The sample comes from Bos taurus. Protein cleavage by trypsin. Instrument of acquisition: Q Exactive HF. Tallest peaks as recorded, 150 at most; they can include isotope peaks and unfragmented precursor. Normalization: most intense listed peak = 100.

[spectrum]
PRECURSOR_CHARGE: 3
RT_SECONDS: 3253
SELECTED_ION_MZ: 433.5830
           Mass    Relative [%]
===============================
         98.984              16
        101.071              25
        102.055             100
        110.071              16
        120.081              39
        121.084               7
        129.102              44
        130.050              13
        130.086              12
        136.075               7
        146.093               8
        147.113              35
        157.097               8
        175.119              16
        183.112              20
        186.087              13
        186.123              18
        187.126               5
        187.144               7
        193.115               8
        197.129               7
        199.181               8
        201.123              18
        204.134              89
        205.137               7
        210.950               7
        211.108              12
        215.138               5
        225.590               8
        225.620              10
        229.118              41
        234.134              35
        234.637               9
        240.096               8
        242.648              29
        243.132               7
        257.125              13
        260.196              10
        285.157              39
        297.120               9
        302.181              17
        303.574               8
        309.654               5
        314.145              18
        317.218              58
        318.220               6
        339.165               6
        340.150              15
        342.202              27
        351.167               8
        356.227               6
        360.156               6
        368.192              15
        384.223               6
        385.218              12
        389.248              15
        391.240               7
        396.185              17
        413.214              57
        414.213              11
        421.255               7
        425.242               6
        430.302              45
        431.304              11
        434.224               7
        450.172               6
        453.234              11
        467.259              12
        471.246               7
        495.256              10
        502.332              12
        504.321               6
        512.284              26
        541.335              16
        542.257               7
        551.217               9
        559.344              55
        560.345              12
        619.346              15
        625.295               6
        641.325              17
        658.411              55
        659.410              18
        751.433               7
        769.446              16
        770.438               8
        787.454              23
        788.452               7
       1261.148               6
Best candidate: VGQQVEVELLGK
Estimated confidence: 99%
Mods: none
Elemental formula: C57H99N15O19
Theoretical neutral mass: 1297.7242 Da
Matched intensity: 65%
Bonds covered: 10 of 11
Protein: Dimethylglycine dehydrogenase (DMGDH, F1MDJ6)
Location: 854-865
Protein's organism: Bos taurus
Observed mass: 1297.727 Da
Residues whose order the peaks leave open: V1-G2
Peaks accounted for: 102.055 imm E | 204.134 y2 | 317.218 y3 | 413.214 b4 | 658.411 y6 | 559.344 y5 | 430.302 y4 | 129.102 a2 | 229.118 int(VE) | 285.157 b3 | 147.113 y1 | 342.202 int(VEL) | 512.284 b5 | 101.071 imm Q | 787.454 y7 | 186.123 y2-H2O | 659.410 y6+i | 314.145 int(GQQ) | 201.123 int(VE-CO) | 641.325 b6 | 396.185 b4-NH3 | 541.335 y5-H2O | 769.446 y7-H2O | 186.087 int(GQ) | 257.125 int(QQ) | 385.218 a4 | 560.345 y5+i | 130.086 y1-NH3 | 211.108 int(VE-H2O) | 414.213 b4+i | 431.304 y4+i | 495.256 b5-NH3 | 157.097 b2 | 788.452 y7+i | 205.137 y2+i | 243.132 int(EL) | 471.246 int(EVEL) | 318.220 y3+i | 215.138 int(EL-CO) | 187.126 y2-H2O+i